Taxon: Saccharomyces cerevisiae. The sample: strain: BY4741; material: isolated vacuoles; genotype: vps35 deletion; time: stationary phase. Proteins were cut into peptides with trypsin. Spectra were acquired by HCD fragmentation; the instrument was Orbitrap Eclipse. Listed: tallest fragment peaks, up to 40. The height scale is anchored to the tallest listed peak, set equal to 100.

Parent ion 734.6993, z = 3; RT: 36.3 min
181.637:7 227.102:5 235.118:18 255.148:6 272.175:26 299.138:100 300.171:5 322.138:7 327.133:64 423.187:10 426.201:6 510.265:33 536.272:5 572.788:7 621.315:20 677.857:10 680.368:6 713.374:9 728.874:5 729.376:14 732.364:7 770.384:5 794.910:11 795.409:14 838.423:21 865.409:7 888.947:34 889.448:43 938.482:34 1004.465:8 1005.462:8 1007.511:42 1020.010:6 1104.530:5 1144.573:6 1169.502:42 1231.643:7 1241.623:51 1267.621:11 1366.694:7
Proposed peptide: YYVTSYALPHPTEGIPHEK, very high
Formula: C103H148N24O30 | Theoretical neutral mass: 2201.0793 Da | Matched intensity: 75% | From protein: Transcriptional regulatory protein SIN3 (SIN3, P22579) | Location: 1336-1354 | Species: Saccharomyces cerevisiae | Observed mass: 2201.076 Da
Identified fragments: 510.265 y4, 680.368 y6, 1007.511 y9, 1144.573 y10, 572.788 y10++, 1241.623 y11, 621.315 y11++, 677.857 y12++, 713.374 y13++, 794.910 y14++, 838.423 y15++, 888.947 y16++, 938.482 y17++, 1020.010 y18++, 327.133 b2, 426.201 b3, 299.138 a2, 235.118 internal-PH, 322.138 internal-SYA, 423.187 internal-TSYA, 795.409 y14++ iso1, 889.448 y16++ iso1